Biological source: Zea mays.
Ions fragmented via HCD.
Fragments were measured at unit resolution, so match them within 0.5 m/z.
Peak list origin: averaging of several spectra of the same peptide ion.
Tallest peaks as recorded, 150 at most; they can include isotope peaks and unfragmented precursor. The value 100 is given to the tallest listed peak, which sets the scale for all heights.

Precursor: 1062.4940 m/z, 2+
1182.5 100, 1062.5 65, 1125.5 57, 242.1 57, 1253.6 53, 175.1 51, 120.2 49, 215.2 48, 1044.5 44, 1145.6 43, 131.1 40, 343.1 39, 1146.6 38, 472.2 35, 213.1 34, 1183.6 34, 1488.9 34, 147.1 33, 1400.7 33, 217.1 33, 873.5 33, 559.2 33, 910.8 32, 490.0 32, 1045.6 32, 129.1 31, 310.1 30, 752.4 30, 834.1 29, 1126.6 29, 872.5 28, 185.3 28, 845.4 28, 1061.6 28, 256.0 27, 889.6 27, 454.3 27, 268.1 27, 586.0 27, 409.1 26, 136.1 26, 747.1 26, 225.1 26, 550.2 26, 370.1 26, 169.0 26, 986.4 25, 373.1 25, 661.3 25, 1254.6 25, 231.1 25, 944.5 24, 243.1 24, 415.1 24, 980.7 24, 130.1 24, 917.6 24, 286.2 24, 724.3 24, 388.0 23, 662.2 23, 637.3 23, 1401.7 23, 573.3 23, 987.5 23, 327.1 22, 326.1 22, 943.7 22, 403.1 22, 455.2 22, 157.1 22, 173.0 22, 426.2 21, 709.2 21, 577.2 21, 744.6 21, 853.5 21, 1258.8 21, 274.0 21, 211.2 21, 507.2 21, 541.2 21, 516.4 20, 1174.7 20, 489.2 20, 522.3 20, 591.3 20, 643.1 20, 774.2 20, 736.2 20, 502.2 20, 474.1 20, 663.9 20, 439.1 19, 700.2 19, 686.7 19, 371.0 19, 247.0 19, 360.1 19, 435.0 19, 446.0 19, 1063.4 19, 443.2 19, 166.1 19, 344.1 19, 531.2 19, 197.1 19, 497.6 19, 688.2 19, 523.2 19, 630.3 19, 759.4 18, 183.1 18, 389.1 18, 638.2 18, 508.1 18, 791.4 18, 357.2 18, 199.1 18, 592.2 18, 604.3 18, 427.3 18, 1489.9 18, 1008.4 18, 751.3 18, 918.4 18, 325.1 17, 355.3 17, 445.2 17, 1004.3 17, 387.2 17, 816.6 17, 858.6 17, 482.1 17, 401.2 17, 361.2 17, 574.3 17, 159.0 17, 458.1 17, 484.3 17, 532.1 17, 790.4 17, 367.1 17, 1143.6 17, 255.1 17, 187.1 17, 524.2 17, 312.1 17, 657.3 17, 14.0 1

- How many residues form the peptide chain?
  It contains 19 residues.

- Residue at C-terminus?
  Lysine, i.e. K.

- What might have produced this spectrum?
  {"TDSEGSFFAGPLYDDIVYK": "99%"}

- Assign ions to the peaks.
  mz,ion
120.2,imm. F
129.1,y1-H2O
136.1,imm. Y
147.1,y1
199.1,b2-H2O
217.1,b2
310.1,y2
409.1,y3
415.1,b4-H2O
472.2,b5-H2O
490.0,b5
522.3,y4
559.2,b6-H2O
577.2,b6
637.3,y5
724.3,b7
752.4,y6
910.8,y16²⁺
1125.5,y9
1126.6,y9 13C
1182.5,y10
1183.6,y10 13C
1253.6,y11
1254.6,y11 13C
1400.7,y12
1401.7,y12 13C

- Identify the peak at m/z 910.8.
  Ion: y16²⁺. m/z: 910.8. Corresponds to the last 16 residues (EGSFFAGPLYDDIVYK), charge 2+.

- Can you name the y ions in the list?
  y1, y2, y3, y4, y5, y6, y9, y10, y11, y12 and y16.